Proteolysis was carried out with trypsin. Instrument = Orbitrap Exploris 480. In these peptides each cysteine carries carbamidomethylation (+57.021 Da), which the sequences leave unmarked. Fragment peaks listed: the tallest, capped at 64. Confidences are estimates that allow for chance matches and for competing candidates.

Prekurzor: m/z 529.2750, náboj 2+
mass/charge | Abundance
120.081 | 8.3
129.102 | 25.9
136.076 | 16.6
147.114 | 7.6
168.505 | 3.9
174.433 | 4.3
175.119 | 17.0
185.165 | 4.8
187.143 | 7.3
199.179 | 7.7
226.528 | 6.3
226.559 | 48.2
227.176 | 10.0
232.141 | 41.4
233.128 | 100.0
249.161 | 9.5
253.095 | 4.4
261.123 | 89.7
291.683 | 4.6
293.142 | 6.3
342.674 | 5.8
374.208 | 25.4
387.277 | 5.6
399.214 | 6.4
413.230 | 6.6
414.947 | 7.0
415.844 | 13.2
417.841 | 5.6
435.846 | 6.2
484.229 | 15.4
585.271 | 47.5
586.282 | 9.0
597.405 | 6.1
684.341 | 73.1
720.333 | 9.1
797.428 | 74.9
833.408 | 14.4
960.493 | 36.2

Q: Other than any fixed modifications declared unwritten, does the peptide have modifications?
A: No modifications to list.

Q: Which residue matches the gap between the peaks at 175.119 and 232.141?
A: The peaks are 57.022 apart, matching glycine (G) with residue mass 57.021.

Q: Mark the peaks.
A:
136.076 → immonium Y
175.119 → y1
232.141 → y2
233.128 → a2
253.095 → int HD
261.123 → b2
293.142 → y5^2
342.674 → y6^2
374.208 → b3
399.214 → y7^2
484.229 → y4
585.271 → y5
684.341 → y6
797.428 → y7
960.493 → y8

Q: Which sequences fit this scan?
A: PYIVTHDGR [99%]

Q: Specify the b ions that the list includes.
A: b2 and b3.